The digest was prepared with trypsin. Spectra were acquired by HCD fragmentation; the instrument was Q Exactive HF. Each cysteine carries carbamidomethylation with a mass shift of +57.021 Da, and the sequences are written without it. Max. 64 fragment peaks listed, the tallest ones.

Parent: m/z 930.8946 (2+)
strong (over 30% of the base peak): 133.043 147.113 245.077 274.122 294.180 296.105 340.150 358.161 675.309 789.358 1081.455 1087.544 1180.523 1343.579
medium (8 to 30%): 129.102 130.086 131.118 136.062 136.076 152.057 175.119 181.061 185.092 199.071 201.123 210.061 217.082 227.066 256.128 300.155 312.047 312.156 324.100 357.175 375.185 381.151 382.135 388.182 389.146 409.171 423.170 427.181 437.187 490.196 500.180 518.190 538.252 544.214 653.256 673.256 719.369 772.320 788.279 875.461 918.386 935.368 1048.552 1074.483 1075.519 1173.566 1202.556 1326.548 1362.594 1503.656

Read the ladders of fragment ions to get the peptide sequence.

The precursor's neutral mass is 1859.775 Da, given m/z 930.8946 and charge 2+.

Beginning at water plus a proton (19.018), read the y ions from the C-terminus:
y1 147.113: +128.095 = K
y2 294.180: +147.067 = F
y4 538.252: +244.072 = a gap consistent with D + E, or M(+15.99) + P
y5 675.309: +137.057 = H
y6 789.358: +114.049 = N
y7 918.386: +129.028 = E
y8 1081.455: +163.069 = Y
y9 1180.523: +99.068 = V
y10 1343.579: +163.056 = Y
Subtract the last y ion from the whole peptide (MH+): 517.20 = a gap of unknown composition

Start at 1.007 (a proton) and follow the b series from the N-terminus:
b2 245.077: +244.070 = a gap consistent with D + E, or M(+15.99) + P
b3 358.161: +113.084 = L/I
b4 518.190: +160.029 = C(+57.02)

These singly charged ions give only part of the sequence: <gap 244.070>LCYVYENH<gap 244.072>FK. Leu and Ile weigh the same, so both are written L.

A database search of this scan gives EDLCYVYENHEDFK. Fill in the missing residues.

244.070 = ED (calculated 244.070)
244.072 = ED (calculated 244.070)
The whole peptide comes to 1859.767 Da, against 1859.775 measured.

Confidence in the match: 0.99
Fragment annotation:
- y1-H2O+, 129.102
- y1-NH3+, 130.086
- imm C(cam), 133.043
- imm Y, 136.076
- y1+, 147.113
- a2+, 217.082
- b2-H2O+, 227.066
- b2+, 245.077
- internal LC, 274.122
- y2+, 294.180
- internal CY-CO, 296.105
- internal CY, 324.100
- b3-H2O+, 340.150
- b3+, 358.161
- internal ENH, 381.151
- internal HED, 382.135
- internal DLC, 389.146
- internal CYV, 423.170
- internal LCY, 437.187
- a4+, 490.196
- b4-H2O+, 500.180
- b4+, 518.190
- y4+, 538.252
- internal YENH, 544.214
- b10-H2O++, 653.256
- y5+, 675.309
- y6-NH3+, 772.320
- y6+, 789.358
- y7+, 918.386
- y8+, 1081.455
- y9+, 1180.523
- y10-NH3+, 1326.548
- y10+, 1343.579